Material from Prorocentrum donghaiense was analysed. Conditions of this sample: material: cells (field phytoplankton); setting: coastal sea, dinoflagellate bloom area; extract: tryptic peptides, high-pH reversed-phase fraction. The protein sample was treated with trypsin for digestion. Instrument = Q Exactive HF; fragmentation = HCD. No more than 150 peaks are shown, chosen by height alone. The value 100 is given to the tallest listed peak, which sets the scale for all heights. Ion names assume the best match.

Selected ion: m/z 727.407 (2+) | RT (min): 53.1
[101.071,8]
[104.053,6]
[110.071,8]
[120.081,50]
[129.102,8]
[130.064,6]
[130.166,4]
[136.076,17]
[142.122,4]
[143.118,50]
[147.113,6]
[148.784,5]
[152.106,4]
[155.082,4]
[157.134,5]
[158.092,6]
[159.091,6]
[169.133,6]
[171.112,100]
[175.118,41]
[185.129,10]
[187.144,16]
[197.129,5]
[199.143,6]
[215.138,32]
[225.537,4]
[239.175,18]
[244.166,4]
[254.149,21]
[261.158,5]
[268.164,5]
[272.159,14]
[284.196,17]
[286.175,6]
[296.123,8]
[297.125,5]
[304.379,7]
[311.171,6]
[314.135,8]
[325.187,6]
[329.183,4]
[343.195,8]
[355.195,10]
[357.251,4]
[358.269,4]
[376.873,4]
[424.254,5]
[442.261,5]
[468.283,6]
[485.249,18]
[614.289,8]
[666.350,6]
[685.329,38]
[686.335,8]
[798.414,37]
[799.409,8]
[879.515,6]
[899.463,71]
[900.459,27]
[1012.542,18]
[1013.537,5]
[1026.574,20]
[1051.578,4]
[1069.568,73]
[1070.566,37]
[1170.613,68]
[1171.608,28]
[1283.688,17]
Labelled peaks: nothing assigned
Best candidate: no peptide assigned